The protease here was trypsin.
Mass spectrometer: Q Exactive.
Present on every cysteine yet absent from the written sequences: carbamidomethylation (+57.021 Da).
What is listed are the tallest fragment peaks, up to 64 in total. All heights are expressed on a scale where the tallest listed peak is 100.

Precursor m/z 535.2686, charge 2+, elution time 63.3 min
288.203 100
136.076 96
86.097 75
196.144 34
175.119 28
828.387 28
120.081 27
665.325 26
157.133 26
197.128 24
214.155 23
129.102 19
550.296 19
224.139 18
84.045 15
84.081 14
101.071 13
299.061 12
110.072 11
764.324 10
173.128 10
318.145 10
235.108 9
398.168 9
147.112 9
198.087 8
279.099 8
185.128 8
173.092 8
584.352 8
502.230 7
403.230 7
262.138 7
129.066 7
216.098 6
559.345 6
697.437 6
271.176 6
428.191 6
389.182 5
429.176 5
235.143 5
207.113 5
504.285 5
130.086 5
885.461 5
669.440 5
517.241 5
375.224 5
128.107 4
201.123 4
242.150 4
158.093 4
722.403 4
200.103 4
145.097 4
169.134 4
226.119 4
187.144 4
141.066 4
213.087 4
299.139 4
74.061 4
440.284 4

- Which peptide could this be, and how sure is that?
  1. QLYDFDIR, 0.99

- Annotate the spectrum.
  288.203: y2 | 136.076: imm. Y | 86.097: imm. L/I | 175.119: y1 | 828.387: y6 | 120.081: imm. F | 665.325: y5 | 214.155: a2 | 550.296: y4 | 224.139: b2-H2O | 84.045: imm. Q-NH3 | 101.071: a1 | 764.324: b6-H2O | 279.099: int. YD | 502.230: b4-H2O | 403.230: y3 | 271.176: y2-NH3 | 242.150: b2 | 158.093: y1-NH3

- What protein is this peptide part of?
  Sulfatase N-terminal domain-containing protein (DPMN_007145, A0A9D4MSR7), residues 279 to 286.